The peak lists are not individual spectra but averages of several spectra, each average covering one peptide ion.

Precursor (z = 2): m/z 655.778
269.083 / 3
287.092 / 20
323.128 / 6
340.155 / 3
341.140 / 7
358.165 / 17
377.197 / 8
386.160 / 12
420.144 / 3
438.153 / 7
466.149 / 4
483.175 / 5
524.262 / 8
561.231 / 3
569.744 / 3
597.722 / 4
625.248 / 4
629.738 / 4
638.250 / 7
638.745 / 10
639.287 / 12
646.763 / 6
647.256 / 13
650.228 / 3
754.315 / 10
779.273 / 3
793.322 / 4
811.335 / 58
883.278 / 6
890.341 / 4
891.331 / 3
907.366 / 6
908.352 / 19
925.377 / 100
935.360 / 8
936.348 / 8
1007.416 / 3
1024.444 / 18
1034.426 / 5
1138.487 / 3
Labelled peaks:
269.08 → b3-H2O
287.09 → b3
358.17 → a4
377.20 → y3
386.16 → b4
483.18 → b5-NH3
524.26 → y4
561.23 → y10-NH3++
569.74 → y10++
639.29 → y5
646.76 → precursor-H2O++
647.26 → precursor-NH3++
754.32 → y6
793.32 → y7-H2O
811.34 → y7
907.37 → y8-H2O
908.35 → y8-NH3
925.38 → y8
1007.42 → y9-NH3
1024.44 → y9
1138.49 → y10
Hits:
1. GDNVNGDDFTEK (prob. 0.99)
Chemical formula: C53H79N15O24
Cleavages seen: 8 of 11

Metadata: Taxon: Zea mays. Fragmentation used: CID.